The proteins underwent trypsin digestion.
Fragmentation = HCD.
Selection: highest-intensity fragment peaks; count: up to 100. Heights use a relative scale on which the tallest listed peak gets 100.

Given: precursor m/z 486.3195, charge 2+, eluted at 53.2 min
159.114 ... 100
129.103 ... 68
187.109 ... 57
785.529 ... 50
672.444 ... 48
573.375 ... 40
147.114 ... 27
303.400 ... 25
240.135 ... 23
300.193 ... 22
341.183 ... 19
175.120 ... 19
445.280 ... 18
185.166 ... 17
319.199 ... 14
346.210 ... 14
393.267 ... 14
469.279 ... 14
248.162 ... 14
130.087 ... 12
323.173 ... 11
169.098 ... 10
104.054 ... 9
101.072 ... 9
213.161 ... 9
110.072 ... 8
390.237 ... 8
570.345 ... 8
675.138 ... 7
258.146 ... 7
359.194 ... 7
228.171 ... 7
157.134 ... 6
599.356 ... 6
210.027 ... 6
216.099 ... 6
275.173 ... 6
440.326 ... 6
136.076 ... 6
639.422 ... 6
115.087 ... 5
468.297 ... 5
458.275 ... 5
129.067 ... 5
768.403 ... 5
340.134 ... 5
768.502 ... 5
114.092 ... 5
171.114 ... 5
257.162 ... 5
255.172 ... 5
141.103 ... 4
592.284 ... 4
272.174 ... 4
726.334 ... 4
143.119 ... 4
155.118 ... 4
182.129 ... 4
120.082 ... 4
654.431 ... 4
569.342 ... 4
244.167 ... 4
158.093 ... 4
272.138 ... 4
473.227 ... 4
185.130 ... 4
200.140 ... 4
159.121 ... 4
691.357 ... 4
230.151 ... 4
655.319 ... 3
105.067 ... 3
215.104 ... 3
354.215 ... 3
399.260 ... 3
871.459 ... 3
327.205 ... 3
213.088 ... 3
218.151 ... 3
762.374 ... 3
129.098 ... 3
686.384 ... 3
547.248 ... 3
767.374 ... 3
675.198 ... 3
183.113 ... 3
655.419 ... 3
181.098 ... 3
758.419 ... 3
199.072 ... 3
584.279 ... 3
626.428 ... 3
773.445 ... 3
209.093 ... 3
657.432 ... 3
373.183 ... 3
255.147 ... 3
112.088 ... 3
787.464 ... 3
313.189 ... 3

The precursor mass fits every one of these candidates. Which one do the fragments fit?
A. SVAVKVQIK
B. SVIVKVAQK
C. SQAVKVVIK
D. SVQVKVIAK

Choice B (SVIVKVAQK).

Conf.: 99%
Identified fragments:
y1+: 147.114
y2+: 275.173
y3+: 346.210
y4+: 445.280
y5+: 573.375
y6+: 672.444
y7+: 785.529
y7++: 393.267
b2+: 187.109
b3+: 300.193
b4+: 399.260
b6+: 626.428
y1-H2O+: 129.103
y1-NH3+: 130.087
y2-H2O+: 257.162
y2-NH3+: 258.146
y6-NH3+: 655.419
y7-NH3+: 768.502
b2-H2O+: 169.098
a2+: 159.114
int. VA-CO: 143.119
int. VA: 171.114
int. VI-CO: 185.166
int. VI: 213.161
int. VK: 228.171
int. VIVK: 440.326
Q immonium: 101.072